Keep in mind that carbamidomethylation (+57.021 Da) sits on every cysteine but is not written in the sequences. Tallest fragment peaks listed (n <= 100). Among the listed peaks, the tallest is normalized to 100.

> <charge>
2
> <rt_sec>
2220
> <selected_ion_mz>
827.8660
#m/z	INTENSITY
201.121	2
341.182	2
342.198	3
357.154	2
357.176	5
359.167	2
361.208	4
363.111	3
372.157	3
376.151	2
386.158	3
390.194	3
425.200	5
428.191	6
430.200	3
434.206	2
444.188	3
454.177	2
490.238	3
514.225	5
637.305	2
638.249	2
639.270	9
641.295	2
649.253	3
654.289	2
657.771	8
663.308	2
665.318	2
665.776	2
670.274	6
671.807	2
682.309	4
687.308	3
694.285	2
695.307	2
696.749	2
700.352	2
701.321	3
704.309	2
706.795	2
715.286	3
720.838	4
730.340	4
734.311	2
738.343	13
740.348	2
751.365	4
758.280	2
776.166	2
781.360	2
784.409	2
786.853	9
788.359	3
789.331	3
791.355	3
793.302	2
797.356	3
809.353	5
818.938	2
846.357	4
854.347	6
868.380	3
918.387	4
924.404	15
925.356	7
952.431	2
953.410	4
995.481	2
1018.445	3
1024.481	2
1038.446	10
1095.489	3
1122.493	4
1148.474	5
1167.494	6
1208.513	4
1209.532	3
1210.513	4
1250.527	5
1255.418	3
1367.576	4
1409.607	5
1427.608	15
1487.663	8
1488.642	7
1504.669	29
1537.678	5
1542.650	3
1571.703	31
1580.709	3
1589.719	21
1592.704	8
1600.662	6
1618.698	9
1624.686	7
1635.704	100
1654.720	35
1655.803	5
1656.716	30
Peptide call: IDQIM(+15.99)LDM(+15.99)DGTENK
Estimated confidence: 90%
Chemical formula: C66H111N17O28S2 | Precursor error: -3.1 ppm | Backbone bonds with an ion: 5 of 13 | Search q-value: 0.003 | Observed mass: 1653.717 Da
Identified fragments: a2 201.121 | b3 357.176 | y3 390.194 | y8-18^2 454.177 | y6 663.308 | y7-17 793.302 | y8 925.356 | y9 1038.446 | y12-17 1409.607 | prec 1654.720
Likely also present: VELM(+15.99)ENGEVCSSASK, charge 2, m/z 828.37; its peaks: y7 738.343 | b8 918.387 | y9 924.404 | y11 1167.494 | y13 1427.608

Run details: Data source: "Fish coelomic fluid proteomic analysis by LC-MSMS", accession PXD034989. Enzymatic digestion was performed using trypsin. The instrument was timsTOF Pro.